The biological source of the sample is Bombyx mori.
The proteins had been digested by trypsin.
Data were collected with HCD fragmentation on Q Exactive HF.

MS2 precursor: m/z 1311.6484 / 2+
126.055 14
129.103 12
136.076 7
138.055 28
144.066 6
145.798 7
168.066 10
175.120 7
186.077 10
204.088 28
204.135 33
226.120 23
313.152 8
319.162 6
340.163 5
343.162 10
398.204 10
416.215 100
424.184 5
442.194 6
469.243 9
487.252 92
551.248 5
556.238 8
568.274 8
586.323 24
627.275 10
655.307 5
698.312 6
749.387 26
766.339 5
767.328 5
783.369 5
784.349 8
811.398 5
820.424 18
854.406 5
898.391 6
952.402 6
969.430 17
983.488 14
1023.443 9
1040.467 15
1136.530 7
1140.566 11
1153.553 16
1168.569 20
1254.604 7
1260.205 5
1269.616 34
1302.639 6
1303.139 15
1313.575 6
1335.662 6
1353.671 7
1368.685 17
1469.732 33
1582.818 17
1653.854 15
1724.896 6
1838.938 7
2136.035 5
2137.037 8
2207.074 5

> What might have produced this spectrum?
#1 LDNPQSENAALTVTGQYAYVAPDGK, probability 0.99

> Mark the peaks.
y1-H2O (129.103), imm(Y) (136.076), y2 (204.135), int PQ (226.120), int PQS (313.152), y3 (319.162), int NPQ (340.163), b3 (343.162), y4-H2O (398.204), y4 (416.215), int PQSE (442.194), y5-H2O (469.243), y5 (487.252), b5-NH3 (551.248), int PQSEN (556.238), b5 (568.274), y6 (586.323), int PQSENA (627.275), b6 (655.307), y7 (749.387), b7-H2O (766.339), b7-NH3 (767.328), b7 (784.349), y8 (820.424), b8 (898.391), b9-NH3 (952.402), b9 (969.430), y9 (983.488), b10-NH3 (1023.443), b10 (1040.467), b11-NH3 (1136.530), y22 2+ (1140.566), b11 (1153.553), y11 (1168.569), b12 (1254.604), y12 (1269.616), parent-H2O 2+ (1302.639), parent-NH3 2+ (1303.139), b13-H2O (1335.662), b13 (1353.671), y13 (1368.685), y14 (1469.732), y15 (1582.818), y16 (1653.854), y17 (1724.896), y18 (1838.938), b20 (2136.035), b20 isotope (2137.037), b21 (2207.074)

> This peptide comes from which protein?
Putative cuticle protein (BmorCPR23, C0H6L4), residues 58 to 82.

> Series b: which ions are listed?
b3, b5, b6, b7, b8, b9, b10, b11, b12, b13, b20 and b21.

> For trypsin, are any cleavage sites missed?
It has none.

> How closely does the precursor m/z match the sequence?
m/z calculated: 1311.6377. Resulting error: +8.1 ppm.